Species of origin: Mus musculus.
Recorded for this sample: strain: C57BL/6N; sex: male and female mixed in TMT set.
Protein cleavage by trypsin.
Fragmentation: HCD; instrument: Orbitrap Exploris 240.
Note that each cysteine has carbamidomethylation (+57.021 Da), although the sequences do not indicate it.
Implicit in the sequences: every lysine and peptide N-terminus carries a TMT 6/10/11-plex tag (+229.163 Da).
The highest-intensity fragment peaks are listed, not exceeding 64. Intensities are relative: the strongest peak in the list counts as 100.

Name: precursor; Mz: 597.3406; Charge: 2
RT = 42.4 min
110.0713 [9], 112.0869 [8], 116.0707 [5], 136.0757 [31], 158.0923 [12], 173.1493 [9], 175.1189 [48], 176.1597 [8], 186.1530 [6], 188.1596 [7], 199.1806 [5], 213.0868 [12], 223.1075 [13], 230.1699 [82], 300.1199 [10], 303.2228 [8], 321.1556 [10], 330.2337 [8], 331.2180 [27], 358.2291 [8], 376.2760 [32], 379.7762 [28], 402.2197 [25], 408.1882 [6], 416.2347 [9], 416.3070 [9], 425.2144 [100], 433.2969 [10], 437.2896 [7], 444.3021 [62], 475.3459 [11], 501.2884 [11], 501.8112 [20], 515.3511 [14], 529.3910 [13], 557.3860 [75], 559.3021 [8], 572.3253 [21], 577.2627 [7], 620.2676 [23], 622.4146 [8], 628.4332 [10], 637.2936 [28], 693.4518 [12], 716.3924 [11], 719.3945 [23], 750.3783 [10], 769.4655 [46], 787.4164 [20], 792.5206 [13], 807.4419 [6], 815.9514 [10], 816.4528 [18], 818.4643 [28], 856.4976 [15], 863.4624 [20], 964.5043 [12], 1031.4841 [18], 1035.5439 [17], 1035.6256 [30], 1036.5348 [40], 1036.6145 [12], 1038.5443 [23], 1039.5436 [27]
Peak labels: 175.1189 y1, 425.2144 y3, 637.2936 y5, 750.3783 y6, 863.4624 y7, 331.2180 b1, 444.3021 b2, 557.3860 b3, 769.4655 b5, 856.4976 b6, 158.0923 y1-NH3, 321.1556 y2-NH3, 408.1882 y3-NH3, 620.2676 y5-NH3, 303.2228 a1, 416.3070 a2, 529.3910 a3, 213.0868 internal PD, 300.1199 internal PDS, 112.0869 R-NH3 immonium, 136.0757 Y immonium, 230.1699 tag ion
Candidate peptides:
1. TLIPDSYR	0.99
Molecular formula: C51[13C]4H89N12[15N]O16
Theoretical neutral mass: 1192.6655 Da
Precursor error: +1.0 ppm
Backbone bonds with an ion: 6 of 7
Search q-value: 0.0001
From protein: Aminopeptidase N (Anpep, P97449)
Taxon: Mus musculus
Neutral mass: 1192.667 Da
Order not shown by the fragments: P4-D5
Likely also present: GDVAFVK, charge 2, m/z 597.37; its peaks: 376.2760 y1, 402.2197 b2, 475.3459 y2, 501.2884 b3, 572.3253 b4, 622.4146 y3, 693.4518 y4, 719.3945 b5, 792.5206 y5, 818.4643 b6